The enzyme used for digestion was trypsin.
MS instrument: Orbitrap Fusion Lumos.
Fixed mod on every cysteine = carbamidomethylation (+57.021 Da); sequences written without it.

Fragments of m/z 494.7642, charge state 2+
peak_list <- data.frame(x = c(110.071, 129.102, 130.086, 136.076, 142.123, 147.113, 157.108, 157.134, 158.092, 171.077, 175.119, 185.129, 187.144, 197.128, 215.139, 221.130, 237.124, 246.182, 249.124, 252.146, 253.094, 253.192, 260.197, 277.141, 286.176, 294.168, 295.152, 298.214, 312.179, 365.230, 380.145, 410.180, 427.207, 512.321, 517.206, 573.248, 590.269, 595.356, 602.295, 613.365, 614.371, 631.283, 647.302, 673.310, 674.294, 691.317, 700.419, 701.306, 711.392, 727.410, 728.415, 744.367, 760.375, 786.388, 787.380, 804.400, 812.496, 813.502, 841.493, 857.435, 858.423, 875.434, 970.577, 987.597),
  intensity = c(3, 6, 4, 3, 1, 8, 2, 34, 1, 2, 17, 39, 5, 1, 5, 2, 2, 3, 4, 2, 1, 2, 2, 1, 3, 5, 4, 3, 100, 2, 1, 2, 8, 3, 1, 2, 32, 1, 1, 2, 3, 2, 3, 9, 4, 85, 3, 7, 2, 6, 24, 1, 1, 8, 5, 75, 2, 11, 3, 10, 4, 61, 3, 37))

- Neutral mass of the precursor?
  It is 987.514 Da, since (m/z − 1.00728) × 2 gives that value.

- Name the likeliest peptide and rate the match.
  IALTYDHR
Match probability: 99%

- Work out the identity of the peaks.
  110.07: imm(H)
136.08: imm(Y)
157.11: y1-H2O
157.13: a2
158.09: y1-NH3
175.12: y1
185.13: b2
187.14: internal LT-CO
197.13: internal LT-H2O
215.14: internal LT
253.09: internal DH
286.18: internal ALT
294.17: y2-H2O
295.15: y2-NH3
298.21: b3
312.18: y2
380.15: internal TYD
410.18: y3-NH3
427.21: y3
517.21: internal TYDH
573.25: y4-NH3
590.27: y4
673.31: y5-H2O
674.29: y5-NH3
691.32: y5
786.39: y6-H2O
787.38: y6-NH3
804.40: y6
857.44: y7-H2O
875.43: y7

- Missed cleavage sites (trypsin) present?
  It has none.

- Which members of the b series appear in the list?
  b2 and b3.